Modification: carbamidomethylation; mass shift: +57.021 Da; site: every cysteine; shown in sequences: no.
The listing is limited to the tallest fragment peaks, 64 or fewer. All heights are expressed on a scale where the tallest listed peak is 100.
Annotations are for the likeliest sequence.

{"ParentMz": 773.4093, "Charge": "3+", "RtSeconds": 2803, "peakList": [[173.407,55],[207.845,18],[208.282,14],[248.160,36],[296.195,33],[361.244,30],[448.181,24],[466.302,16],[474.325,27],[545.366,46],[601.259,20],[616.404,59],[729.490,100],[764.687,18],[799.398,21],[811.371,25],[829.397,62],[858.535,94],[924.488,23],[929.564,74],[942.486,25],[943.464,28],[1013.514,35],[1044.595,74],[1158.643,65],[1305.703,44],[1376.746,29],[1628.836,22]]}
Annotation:
- y2 +TK, 248.160
- y3 +L, 361.244
- y4 +L, 474.325
- y5 +A, 545.366
- y6 +A, 616.404
- y7 +L, 729.490
- y8 +E, 858.535
- y9 +A, 929.564
- y10 +D, 1044.595
- y11 +N, 1158.643
- y12 +F, 1305.703
- y13 +A, 1376.746
- b8, 829.397
- b9 +I, 942.486
- b10 +A, 1013.514
- b3-H2O, 296.195
- b8-H2O, 811.371
- int. AFND, 448.181
Proposed peptide: ITVVDDEGIAFNDAELAALLTK
Confidence in the match: confident
Other possibilities: none found
Modifications: none
Elemental formula: C103H168N24O36
Calculated mass: 2317.2053 Da
Backbone bonds with an ion: 13 of 21
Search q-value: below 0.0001
Taxon: Ferrimicrobium acidiphilum

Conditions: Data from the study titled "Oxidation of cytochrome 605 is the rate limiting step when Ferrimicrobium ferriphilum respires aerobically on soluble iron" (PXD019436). Sample organism: Ferrimicrobium acidiphilum DSM 19497. Experimental condition: strain: DSM 19497; material: cells. Proteins were digested with trypsin. MS/MS on Orbitrap Fusion, fragmentation by HCD.